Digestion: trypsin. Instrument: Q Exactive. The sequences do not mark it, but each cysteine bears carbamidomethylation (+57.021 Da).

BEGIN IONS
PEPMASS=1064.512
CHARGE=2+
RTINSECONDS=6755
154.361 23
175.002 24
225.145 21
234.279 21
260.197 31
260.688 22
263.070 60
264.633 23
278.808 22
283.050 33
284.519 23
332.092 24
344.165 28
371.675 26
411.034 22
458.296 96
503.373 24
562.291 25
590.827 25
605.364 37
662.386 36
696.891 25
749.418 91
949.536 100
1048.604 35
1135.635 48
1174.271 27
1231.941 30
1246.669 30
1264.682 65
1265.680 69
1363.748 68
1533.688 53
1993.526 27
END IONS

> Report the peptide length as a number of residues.
20 amino acid residues.

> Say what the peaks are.
260.197: y2 +LK, 458.296: y4 +PT, 605.364: y5 +F, 662.386: y6 +G, 749.418: y7 +S, 949.536: y9 +TV, 1048.604: y10 +V, 1135.635: y11 +S, 1264.682: y12 +E, 1363.748: y13 +V, 263.070: b2 +M[Oxidation]D, 1246.669: y12-H2O, 332.092: b3-H2O, 1265.680: y12 M+1

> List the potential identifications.
M[Oxidation]DSTANEVESVTVSGFPTLK (prob. 0.99)

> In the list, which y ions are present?
y2, y4, y5, y6, y7, y9, y10, y11, y12 and y13.